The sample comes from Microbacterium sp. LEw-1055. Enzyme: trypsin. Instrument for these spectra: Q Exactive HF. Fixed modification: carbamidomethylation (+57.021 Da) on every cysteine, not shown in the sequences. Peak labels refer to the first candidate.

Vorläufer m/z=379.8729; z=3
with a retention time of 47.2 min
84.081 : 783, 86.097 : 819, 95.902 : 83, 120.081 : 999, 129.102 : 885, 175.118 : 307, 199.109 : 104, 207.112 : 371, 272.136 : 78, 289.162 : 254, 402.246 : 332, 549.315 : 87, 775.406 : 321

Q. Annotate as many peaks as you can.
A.
- 175.118: y1 +R
- 289.162: y2 +N
- 402.246: y3 +L
- 549.315: y4 +F
- 775.406: y6 +PE
- 272.136: y2-17
- 207.112: a2
- 84.081: imm(K-17)
- 86.097: imm(L/I)
- 120.081: imm(F)

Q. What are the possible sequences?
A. {"SFKPEFLNR": "high"}